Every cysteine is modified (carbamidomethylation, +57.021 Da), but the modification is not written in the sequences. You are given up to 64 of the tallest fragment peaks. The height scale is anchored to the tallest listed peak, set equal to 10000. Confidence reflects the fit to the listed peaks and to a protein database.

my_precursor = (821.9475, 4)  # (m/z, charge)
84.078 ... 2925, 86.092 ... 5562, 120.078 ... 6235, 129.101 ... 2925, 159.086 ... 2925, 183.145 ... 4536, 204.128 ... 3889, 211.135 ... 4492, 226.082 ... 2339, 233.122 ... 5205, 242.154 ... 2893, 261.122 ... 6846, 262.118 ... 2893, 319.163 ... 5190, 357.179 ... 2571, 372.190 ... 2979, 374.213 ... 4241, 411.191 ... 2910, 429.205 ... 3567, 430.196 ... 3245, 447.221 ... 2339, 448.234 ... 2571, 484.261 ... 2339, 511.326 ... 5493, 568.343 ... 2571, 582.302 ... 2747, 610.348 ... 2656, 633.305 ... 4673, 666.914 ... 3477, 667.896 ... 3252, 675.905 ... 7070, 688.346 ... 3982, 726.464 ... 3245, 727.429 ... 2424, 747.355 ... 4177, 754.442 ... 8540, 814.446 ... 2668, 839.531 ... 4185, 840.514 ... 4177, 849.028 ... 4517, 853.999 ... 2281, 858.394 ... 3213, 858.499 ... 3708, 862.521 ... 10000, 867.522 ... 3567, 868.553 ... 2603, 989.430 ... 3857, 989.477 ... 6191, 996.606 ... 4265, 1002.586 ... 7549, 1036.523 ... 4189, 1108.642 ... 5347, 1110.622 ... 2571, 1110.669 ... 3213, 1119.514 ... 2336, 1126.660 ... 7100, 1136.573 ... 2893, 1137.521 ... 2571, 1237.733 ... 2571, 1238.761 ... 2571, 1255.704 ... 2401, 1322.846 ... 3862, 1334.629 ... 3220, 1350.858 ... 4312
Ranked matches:
  QRLLGWIQNKIPYLPITNFNQNWQDGK, highly likely
Modifications: none | Calculated monoisotopic mass: 3283.7255 Da | Intensity explained: 34% | Backbone bonds with an ion: 11 of 26 | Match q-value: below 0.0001 | Species: Homo sapiens | Residues whose order the peaks leave open: Q1-L4, G5-W6, Q8-K10, P12-L14, P15-F19, N20-Q21, D25-K27
Peak labels:
84.078 ... 2925 = ?, 86.092 ... 5562 = ?, 120.078 ... 6235 = Imm-F, 129.101 ... 2925 = y1-18, 159.086 ... 2925 = ?, 183.145 ... 4536 = ?, 204.128 ... 3889 = ?, 211.135 ... 4492 = ?, 226.082 ... 2339 = ?, 233.122 ... 5205 = ?, 242.154 ... 2893 = ?, 261.122 ... 6846 = ?, 262.118 ... 2893 = ?, 319.163 ... 5190 = y3, 357.179 ... 2571 = ?, 372.190 ... 2979 = ?, 374.213 ... 4241 = ?, 411.191 ... 2910 = ?, 429.205 ... 3567 = y4-18, 430.196 ... 3245 = y4-17, 447.221 ... 2339 = y4, 448.234 ... 2571 = ?, 484.261 ... 2339 = ?, 511.326 ... 5493 = b4, 568.343 ... 2571 = ?, 582.302 ... 2747 = ?, 610.348 ... 2656 = b10-18^2, 633.305 ... 4673 = y5, 666.914 ... 3477 = ?, 667.896 ... 3252 = ?, 675.905 ... 7070 = b11^2, 688.346 ... 3982 = ?, 726.464 ... 3245 = ?, 727.429 ... 2424 = ?, 747.355 ... 4177 = y6, 754.442 ... 8540 = b6, 814.446 ... 2668 = ?, 839.531 ... 4185 = a7, 840.514 ... 4177 = ?, 849.028 ... 4517 = ?, 853.999 ... 2281 = b14-17^2, 858.394 ... 3213 = ?, 858.499 ... 3708 = ?, 862.521 ... 10000 = b14^2, 867.522 ... 3567 = b7, 868.553 ... 2603 = ?, 989.430 ... 3857 = y8, 989.477 ... 6191 = ?, 996.606 ... 4265 = ?, 1002.586 ... 7549 = ?, 1036.523 ... 4189 = ?, 1108.642 ... 5347 = ?, 1110.622 ... 2571 = ?, 1110.669 ... 3213 = ?, 1119.514 ... 2336 = ?, 1126.660 ... 7100 = ?, 1136.573 ... 2893 = y19-18^2, 1137.521 ... 2571 = ?, 1237.733 ... 2571 = b10, 1238.761 ... 2571 = ?, 1255.704 ... 2401 = ?, 1322.846 ... 3862 = ?, 1334.629 ... 3220 = ?, 1350.858 ... 4312 = ?

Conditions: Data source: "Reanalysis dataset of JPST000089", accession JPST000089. The sample derives from Homo sapiens. Sample details: strain: TIG-120; material: dermal fibroblast cells. The peptides result from digestion with trypsin. The mass spectrometer was TripleTOF 5600.